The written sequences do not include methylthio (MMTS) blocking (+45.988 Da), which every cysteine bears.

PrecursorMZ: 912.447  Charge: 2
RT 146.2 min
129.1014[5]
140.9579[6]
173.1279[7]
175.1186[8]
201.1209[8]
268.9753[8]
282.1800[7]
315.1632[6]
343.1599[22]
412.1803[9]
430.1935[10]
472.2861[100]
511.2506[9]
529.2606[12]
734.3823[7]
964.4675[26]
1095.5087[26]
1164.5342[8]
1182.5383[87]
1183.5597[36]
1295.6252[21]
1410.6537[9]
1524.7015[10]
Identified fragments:
- y1 +R, 175.1186
- y4 +PIS, 472.2861
- y6 +FD, 734.3823
- y8 +TE, 964.4675
- y9 +M, 1095.5087
- y10 +S, 1182.5383
- y11 +I, 1295.6252
- y12 +D, 1410.6537
- y13 +N, 1524.7015
- b5, 529.2606
- y10-H2O, 1164.5342
- b3-H2O, 282.1800
- b5-H2O, 511.2506
- int SI-CO, 173.1279
- int SI, 201.1209
- int SIN, 315.1632
- int IND, 343.1599
- int SIND, 430.1935
Candidates: {"VSINDISMTEFDPISR": "secure"}
PTMs: none | Monoisotopic mass: 1822.8771 Da | Explained intensity: 85% | Protein match: tRNA threonylcarbamoyladenosine dehydratase 1 (TCD1, P38756)

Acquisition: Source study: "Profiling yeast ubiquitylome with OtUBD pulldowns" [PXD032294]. The sample was taken from Saccharomyces cerevisiae. Yeast grown in YPD to mid-log phase and lysed by cryogrinding with NEM. Lysate was native or urea-denatured, then pulled down with OtUBD or control resin and eluted with glycine pH 2.5. Proteins were MMTS-alkylated, trypsin-digested and analysed by LC-MS/MS on a Q Exactive. Proteins were subjected to digestion with trypsin. Tandem mass spectra were obtained on Q Exactive.